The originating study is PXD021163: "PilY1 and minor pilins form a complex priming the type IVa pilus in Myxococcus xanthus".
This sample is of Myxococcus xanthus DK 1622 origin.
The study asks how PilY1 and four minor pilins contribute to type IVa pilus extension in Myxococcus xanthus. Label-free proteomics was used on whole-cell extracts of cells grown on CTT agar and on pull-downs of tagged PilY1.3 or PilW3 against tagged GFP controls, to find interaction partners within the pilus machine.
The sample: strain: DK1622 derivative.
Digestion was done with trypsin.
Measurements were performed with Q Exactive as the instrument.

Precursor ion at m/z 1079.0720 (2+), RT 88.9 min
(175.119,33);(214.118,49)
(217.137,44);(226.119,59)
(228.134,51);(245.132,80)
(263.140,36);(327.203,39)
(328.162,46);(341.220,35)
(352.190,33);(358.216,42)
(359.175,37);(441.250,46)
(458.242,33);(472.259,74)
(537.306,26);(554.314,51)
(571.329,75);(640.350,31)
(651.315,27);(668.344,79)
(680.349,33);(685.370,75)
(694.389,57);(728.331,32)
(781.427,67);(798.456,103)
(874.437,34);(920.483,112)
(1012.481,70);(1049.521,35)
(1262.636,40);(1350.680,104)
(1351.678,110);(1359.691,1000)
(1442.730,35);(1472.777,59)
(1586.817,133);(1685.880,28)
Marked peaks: 175.119 y(1) +R | 694.389 y(6) | 920.483 y(8) +PE | 1049.521 y(9) +E | 1262.636 y(12) +GGV | 1359.691 y(13) +P | 680.349 y(13)++ | 1472.777 y(14) +I | 1586.817 y(15) +N | 1685.880 y(16) +V | 245.132 b(2) +ML | 358.216 b(3) +L | 472.259 b(4) +N | 571.329 b(5) +V | 685.370 b(6) +N | 798.456 b(7) +I | 668.344 b(6)-NH3 | 781.427 b(7)-NH3 | 217.137 a(2) | 214.118 int NV | 228.134 int LN | 263.140 int YV | 327.203 int LNV | 328.162 int NVN | 341.220 int LLN
Proposed sequence: MLLNVNIPGGVEPEGYVVTR
Certainty: high, 99%
Mods: none
Precursor mass error: -0.2 ppm
Intensity explained: 77%
Bonds covered: 11 of 19
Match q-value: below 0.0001
From protein: 5'-nucleotidase SurE (surE, Q1D402)
Location: 161-180
Precursor neutral mass: 2156.129 Da
Residues whose order the peaks leave open: M1-L2, G9-V11, P13-E14, G15-T19